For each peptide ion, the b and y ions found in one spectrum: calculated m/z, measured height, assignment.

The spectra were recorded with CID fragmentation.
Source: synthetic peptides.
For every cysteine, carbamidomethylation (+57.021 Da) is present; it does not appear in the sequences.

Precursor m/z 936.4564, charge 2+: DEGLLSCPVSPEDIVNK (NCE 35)
302.098 7 b3
360.224 6 y3
415.182 8 b4
451.235 1 y8^2
473.308 3 y4
528.266 12 b5
549.295 1 y10^2
588.335 3 y5
615.298 9 b6
629.311 1 y11^2
717.378 1 y6
729.369 8 y13^2
775.329 23 b7
785.911 6 y14^2
814.422 55 y15^2
814.430 55 y7
872.382 3 b8
901.463 61 y8
971.450 22 b9
1000.531 1 y9
1058.482 20 b10
1097.584 100 y10
1155.535 1 b11
1257.614 34 y11
1284.578 3 b12
1344.646 54 y12
1399.605 2 b13
1457.730 12 y13
1512.689 8 b14
1611.757 9 b15
1627.836 1 y15
1725.800 4 b16

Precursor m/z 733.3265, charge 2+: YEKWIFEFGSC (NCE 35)
266.081 13 y2
293.113 8 b2
323.102 22 y3
421.208 10 b3
434.224 1 b6^2
470.170 60 y4
572.279 1 b8^2
587.273 2 y9^2
599.213 33 y5
607.287 18 b4
644.306 2 b10^2
651.795 2 y10^2
720.372 100 b5
746.281 62 y6
859.365 14 y7
867.440 56 b6
996.483 69 b7
1045.445 25 y8
1143.551 51 b8
1173.540 27 y9
1200.572 13 b9
1287.604 21 b10
1302.582 1 y10

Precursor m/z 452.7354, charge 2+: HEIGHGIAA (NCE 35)
161.092 3 y2
219.111 1 b4^2
263.143 1 y6^2
267.109 5 b2
274.176 1 y3
287.640 4 b5^2
316.151 34 b6^2
331.198 2 y4
372.693 74 b7^2
380.193 3 b3
384.206 1 y8^2
408.212 100 b8^2
437.214 2 b4
468.257 1 y5
525.278 2 y6
574.273 7 b5
631.295 8 b6
638.362 7 y7
744.379 6 b7
767.405 3 y8
815.416 1 b8

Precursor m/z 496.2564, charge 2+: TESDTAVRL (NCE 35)
231.098 41 b2
280.182 1 y5^2
288.203 16 y2
318.130 4 b3
381.211 1 y7^2
387.271 11 y3
430.709 30 b8^2
433.157 5 b4
445.733 1 y8^2
458.309 12 y4
534.204 4 b5
559.356 11 y5
605.241 4 b6
674.383 10 y6
704.310 6 b7
761.415 100 y7
860.411 2 b8
890.458 1 y8

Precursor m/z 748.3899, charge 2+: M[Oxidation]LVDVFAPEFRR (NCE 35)
261.127 2 b2
331.220 1 y2
360.195 5 b3
388.214 4 y6^2
461.748 5 y7^2
475.222 7 b4
478.288 14 y3
511.283 100 y8^2
568.796 3 y9^2
574.291 6 b5
607.331 5 y4
618.330 11 y10^2
661.334 4 b11^2
674.872 9 y11^2
704.384 41 y5
775.421 9 y6
792.396 6 b7
889.449 2 b8
922.489 5 y7
1018.491 5 b9
1021.558 15 y8
1136.585 4 y9
1165.560 1 b10
1235.653 1 y10
1321.661 6 b11
1348.737 3 y11

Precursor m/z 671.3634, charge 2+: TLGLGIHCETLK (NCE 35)
215.139 6 b2
260.197 1 y2
272.160 12 b3
346.708 1 b7^2
361.245 3 y3
385.245 3 b4
394.192 4 y6^2
426.723 4 b8^2
442.266 3 b5
450.734 1 y7^2
479.245 9 y8^2
490.287 3 y4
491.245 1 b9^2
535.787 16 y9^2
541.769 3 b10^2
555.350 11 b6
564.298 100 y10^2
598.311 3 b11^2
620.840 12 y11^2
650.318 24 y5
692.409 8 b7
787.377 54 y6
852.440 3 b8
900.461 13 y7
957.482 55 y8
981.482 9 b9
1070.566 5 y9
1082.530 5 b10
1127.588 26 y10
1195.614 10 b11
1240.672 1 y11

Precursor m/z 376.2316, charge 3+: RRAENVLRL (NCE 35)
132.102 5 y1
157.108 10 b2^2
192.627 9 b3^2
201.147 13 y3^2
250.681 6 y4^2
257.148 75 b4^2
288.203 50 y2
307.703 4 y5^2
313.210 8 b2
314.170 36 b5^2
363.704 61 b6^2
372.224 1 y6^2
384.247 3 b3
401.287 100 y3
420.246 83 b7^2
485.793 3 y8^2
500.355 33 y4
513.289 2 b4
614.398 36 y5
627.332 1 b5
726.401 2 b6
743.441 4 y6
814.478 6 y7
839.485 1 b7